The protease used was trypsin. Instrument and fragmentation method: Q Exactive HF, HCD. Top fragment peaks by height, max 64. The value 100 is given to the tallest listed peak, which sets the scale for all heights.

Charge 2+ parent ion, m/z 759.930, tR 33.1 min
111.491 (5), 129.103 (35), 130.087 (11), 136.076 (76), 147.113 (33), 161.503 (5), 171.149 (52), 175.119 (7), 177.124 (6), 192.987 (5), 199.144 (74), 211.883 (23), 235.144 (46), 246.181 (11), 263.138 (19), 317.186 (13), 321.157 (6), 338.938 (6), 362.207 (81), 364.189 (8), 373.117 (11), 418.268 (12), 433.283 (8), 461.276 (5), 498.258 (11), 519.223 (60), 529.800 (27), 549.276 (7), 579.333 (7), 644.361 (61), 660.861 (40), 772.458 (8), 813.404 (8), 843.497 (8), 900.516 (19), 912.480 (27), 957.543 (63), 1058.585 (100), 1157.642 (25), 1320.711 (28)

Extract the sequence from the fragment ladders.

The precursor at m/z 759.930, charge 2+, has a neutral mass of 1517.845 Da.

y series, C-terminal residue first, counted from water plus a proton (19.018):
y1 147.113: +128.095 = K
y2 246.181: +99.068 = V
y4 418.268: +172.087 = a gap, perhaps A + T
y6 644.361: +226.093 = a gap, perhaps E + P
y7 772.458: +128.097 = K
y8 843.497: +71.039 = A
y9 900.516: +57.019 = G
y10 957.543: +57.027 = G
y11 1058.585: +101.042 = T
y12 1157.642: +99.057 = V
y13 1320.711: +163.069 = Y
MH+ - last y ion: 198.14 = maybe V + V

b ions in order from the N-terminus, measured from a proton (1.007):
b2 199.144: +198.137 = maybe V + V
b3 362.207: +163.063 = Y
b4 461.276: +99.069 = V

These singly charged ions give only part of the sequence: [198.137 Da]YVTGGAK[226.093 Da][172.087 Da]VK.

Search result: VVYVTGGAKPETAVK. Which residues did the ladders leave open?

VV weighs 198.137, for the gap of 198.137.
PE weighs 226.095, for the gap of 226.093.
TA weighs 172.085, for the gap of 172.087.
Calculated mass 1517.845 Da; observed 1517.845 Da.

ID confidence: almost certain, 99%
Assignments: y(1)-H2O 129.103, y(1)-NH3 130.087, imm(Y) 136.076, y(1) 147.113, a(2) 171.149, b(2) 199.144, internal VY-CO 235.144, y(2) 246.181, internal VY 263.138, b(3) 362.207, internal YVT 364.189, y(4) 418.268, a(4) 433.283, b(4) 461.276, internal PETAV 498.258, y(11)^2 529.800, y(12)^2 579.333, y(6) 644.361, y(13)^2 660.861, y(7) 772.458, y(8) 843.497, y(9) 900.516, y(10) 957.543, y(11) 1058.585, y(12) 1157.642, y(13) 1320.711